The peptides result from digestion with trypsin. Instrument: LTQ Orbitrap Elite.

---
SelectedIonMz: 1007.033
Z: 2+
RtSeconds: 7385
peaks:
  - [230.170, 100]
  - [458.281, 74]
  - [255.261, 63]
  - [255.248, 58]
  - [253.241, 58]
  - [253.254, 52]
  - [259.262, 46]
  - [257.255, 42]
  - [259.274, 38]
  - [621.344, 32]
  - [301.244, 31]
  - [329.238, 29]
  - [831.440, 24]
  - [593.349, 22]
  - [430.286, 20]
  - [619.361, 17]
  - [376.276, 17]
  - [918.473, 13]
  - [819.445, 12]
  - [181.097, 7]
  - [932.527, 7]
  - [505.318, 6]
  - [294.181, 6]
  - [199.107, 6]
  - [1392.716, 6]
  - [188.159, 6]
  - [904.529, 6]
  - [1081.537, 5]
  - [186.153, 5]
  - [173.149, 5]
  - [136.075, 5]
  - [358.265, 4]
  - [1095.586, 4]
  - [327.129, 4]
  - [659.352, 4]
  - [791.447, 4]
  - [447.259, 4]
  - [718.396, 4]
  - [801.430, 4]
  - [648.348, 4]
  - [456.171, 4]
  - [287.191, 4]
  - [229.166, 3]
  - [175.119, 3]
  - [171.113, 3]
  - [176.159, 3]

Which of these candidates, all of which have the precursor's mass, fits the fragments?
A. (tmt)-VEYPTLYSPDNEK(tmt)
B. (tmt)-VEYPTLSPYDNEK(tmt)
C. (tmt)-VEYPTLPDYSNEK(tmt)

Select A ((tmt)-VEYPTLYSPDNEK(tmt)).

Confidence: 0.99
Annotation: 136.08 = immonium Y | 230.17 = cleaved tag | 301.24 = a1+ | 327.13 = int PDN | 329.24 = b1+ | 358.27 = y1-H2O+ | 376.28 = y1+ | 430.29 = a2+ | 456.17 = int PDNE | 458.28 = b2+ | 505.32 = y2+ | 593.35 = a3+ | 619.36 = y3+ | 621.34 = b3+ | 718.40 = b4+ | 791.45 = a5+ | 801.43 = b5-H2O+ | 819.45 = b5+ | 831.44 = y5+ | 904.53 = a6+ | 918.47 = y6+ | 932.53 = b6+ | 1081.54 = y7+ | 1095.59 = b7+ | 1392.72 = y10+